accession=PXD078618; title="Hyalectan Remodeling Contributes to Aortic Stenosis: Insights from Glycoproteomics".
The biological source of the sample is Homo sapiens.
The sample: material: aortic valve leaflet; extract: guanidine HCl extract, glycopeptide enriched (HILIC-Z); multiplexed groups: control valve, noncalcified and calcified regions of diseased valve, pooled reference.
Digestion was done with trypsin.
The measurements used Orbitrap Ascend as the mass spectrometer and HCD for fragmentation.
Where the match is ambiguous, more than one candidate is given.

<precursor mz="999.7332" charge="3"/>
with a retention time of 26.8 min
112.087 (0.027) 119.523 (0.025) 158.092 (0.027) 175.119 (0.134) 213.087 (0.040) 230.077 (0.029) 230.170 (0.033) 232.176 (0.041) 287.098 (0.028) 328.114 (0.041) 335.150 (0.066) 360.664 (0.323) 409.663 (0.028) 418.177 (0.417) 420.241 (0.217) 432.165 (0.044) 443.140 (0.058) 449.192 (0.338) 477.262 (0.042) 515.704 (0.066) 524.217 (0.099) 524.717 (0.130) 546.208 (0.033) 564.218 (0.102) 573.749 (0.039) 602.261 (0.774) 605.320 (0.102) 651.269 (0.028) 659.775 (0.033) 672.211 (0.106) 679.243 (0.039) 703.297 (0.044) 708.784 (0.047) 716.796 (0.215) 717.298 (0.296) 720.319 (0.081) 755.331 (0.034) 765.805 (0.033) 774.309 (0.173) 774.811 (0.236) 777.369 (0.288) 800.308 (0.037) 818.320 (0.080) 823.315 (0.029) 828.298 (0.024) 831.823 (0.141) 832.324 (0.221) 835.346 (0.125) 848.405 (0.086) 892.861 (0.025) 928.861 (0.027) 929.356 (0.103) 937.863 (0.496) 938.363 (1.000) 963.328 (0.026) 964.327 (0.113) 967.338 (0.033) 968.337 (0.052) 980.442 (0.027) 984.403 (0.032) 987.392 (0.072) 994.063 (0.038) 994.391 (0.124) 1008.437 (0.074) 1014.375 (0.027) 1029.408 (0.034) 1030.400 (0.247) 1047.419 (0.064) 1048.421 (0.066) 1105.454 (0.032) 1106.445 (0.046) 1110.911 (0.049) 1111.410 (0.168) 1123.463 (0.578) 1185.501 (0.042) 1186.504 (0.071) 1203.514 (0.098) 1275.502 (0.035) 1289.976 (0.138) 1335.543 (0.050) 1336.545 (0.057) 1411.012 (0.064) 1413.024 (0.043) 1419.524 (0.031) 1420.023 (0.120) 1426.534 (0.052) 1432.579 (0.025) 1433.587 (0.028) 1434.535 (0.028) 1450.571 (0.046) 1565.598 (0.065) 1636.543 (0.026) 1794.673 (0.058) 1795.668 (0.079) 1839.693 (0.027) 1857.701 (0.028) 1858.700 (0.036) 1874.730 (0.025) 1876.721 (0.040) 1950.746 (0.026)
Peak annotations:
ion	m/z
y16++ iso1	938.363
y10++	602.261
b8	1123.463
y16++	937.863
y6++	418.177
y3	449.192
y5++	360.664
y12++ iso1	717.298
b5	777.369
y8-NH3	1030.400
y13++ iso1	774.811
y14++ iso1	832.324
b1	420.241
y12++	716.796
y13++	774.309
y14++	831.823
y1	175.119
y6	835.346
precursor-NH3+++ iso1	994.391
int(PDDDND)	672.211
y16-NH3++	929.356
y4	564.218
b3	605.320
y8++	524.217
y10	1203.514
b6	848.405
y5	720.319
y6-NH3	818.320
b14 iso1	1795.668
b7	1008.437
y8-NH3++	515.704
y2	335.150
y8 iso1	1048.421
b12	1565.598
y8	1047.419
int(DPDD)	443.140
b14	1794.673
b10 iso1	1336.545
b10	1335.543
y19++	1110.911
b11	1450.571
b8-NH3	1106.445
y3-NH3	432.165
y5-NH3	703.297
y10-H2O	1185.501
b2	477.262
int(DPD)	328.114
int(DP)	213.087
y9++	573.749
precursor-NH3+++	994.063
y16-NH3 iso1	1858.700
y8-H2O	1029.408
y4-H2O	546.208
y11++	659.775
b8-H2O	1105.454
y14-NH3++	823.315
int(DN)	230.077
y16-NH3	1857.701
y12 iso1	1433.587
y6-NH3++	409.663
int(NDG)	287.098
a7	980.442
imm(R-NH3)	112.087
y16-H2O++	928.861
y1-NH3	158.092
b16	1950.746
y12	1432.579
y16	1874.730
First choice: [TMTpro]-DGQGDAC[Carbamidomethyl]DPDDDNDGVPDDRDNC[Carbamidomethyl]R, confident
Modifications: a TMTpro tag on the N-terminus, carbamidomethylation on C7 and carbamidomethylation on C23 | Chemical formula: C107[13C]7H174N36[15N]2O53S2 | From protein: Thrombospondin-2 (THBS2, P35442) | Location: 890-913 | Stretches of unproven order: G4-D5, P9-D10, P17-D18